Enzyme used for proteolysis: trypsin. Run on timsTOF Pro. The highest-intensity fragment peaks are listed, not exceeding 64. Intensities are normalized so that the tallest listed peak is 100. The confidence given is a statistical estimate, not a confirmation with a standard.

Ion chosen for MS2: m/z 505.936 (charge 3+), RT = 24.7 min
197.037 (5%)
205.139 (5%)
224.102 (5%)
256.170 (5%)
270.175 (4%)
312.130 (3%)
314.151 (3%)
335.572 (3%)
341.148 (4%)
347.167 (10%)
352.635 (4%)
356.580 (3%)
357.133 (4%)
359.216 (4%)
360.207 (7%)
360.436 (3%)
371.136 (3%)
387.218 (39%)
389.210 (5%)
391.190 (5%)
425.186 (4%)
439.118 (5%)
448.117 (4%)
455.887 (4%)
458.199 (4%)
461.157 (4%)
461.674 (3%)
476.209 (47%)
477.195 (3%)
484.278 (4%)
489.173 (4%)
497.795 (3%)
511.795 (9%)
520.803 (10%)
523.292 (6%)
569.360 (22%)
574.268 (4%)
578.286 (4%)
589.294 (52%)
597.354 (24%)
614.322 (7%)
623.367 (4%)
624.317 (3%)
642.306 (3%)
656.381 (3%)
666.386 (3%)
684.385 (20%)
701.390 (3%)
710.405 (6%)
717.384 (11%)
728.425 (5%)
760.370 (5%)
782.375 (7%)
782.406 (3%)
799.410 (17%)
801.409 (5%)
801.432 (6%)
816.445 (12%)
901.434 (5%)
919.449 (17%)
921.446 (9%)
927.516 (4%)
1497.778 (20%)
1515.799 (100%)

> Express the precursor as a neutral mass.
A neutral mass of 1514.786 Da follows from (m/z − 1.00728) × 3.

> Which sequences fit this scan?
RVMPISDKLEGDR
Conf.: very high

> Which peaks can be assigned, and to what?
y3 = 347.167; b3 = 387.218; y4-H2O = 458.199; y4 = 476.209; b4 = 484.278; b9-H2O²⁺ = 511.795; b9²⁺ = 520.803; a5 = 569.360; y5 = 589.294; b5 = 597.354; b6-H2O = 666.386; b6 = 684.385; y6 = 717.384; b7-NH3 = 782.375; b7 = 799.410; y8-H2O = 901.434; y8 = 919.449; b8 = 927.516; prec = 1515.799

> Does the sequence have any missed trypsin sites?
2 (after R1 and K8).